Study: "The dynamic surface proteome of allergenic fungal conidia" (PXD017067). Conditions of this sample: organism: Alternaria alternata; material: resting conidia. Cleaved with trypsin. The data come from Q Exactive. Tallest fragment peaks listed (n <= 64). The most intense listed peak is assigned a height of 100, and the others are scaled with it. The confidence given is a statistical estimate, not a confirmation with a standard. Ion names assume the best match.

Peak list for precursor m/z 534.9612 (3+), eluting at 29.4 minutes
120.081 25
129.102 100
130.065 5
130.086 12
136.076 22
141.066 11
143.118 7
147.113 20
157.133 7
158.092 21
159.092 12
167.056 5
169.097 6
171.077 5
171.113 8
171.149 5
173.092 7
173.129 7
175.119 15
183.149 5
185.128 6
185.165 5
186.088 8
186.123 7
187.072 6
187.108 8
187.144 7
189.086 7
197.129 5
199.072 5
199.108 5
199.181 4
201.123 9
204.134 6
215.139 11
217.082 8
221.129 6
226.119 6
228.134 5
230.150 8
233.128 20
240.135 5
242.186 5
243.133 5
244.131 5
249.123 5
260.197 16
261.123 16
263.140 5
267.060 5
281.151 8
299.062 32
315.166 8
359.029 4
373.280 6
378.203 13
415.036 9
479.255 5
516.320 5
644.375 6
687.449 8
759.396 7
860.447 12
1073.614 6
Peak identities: 147.113: y1 +K, 260.197: y2 +I, 373.280: y3 +I, 187.144: y3^2, 687.449: y6 +SNL, 1073.614: y10, 186.088: b2 +NA, 129.102: y1-H2O, 130.086: y1-NH3, 242.186: y2-H2O, 158.092: a2
Top hit: NADTKGLDTSNLIIK (90%)
Mods: none
Mass error: -0.4 ppm